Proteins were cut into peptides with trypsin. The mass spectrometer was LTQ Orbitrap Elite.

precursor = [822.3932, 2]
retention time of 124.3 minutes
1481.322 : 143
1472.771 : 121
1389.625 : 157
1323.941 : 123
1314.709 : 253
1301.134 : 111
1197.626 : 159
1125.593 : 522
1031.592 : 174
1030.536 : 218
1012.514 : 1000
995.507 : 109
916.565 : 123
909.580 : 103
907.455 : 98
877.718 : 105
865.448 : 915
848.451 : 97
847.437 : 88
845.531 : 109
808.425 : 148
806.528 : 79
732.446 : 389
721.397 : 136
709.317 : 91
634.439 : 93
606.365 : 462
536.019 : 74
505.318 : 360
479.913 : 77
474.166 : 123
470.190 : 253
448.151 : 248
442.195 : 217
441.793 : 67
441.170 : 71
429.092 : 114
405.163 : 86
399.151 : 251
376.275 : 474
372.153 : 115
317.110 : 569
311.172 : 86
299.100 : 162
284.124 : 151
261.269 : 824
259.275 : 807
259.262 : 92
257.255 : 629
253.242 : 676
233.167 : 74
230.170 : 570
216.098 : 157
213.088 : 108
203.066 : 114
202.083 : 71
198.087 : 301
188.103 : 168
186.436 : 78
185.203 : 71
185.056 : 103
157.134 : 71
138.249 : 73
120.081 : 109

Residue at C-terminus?
It is lysine (K).

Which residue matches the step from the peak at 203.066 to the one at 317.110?
Spacing 114.044 -> asparagine (N), residue mass 114.043.

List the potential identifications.
#1 DSNMALFGSDTEK[+229.1629] (near certain, 99%)

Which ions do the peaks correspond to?
120.08 (immonium F); 185.06 (b2-H2O); 203.07 (b2); 230.17 (cleaved tag); 299.10 (b3-H2O); 317.11 (b3); 376.28 (y1); 448.15 (b4); 505.32 (y2); 606.37 (y3); 721.40 (y4); 808.43 (y5); 847.44 (y6-H2O); 865.45 (y6); 1012.51 (y7); 1125.59 (y8)

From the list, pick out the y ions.
y1, y2, y3, y4, y5, y6, y7 and y8.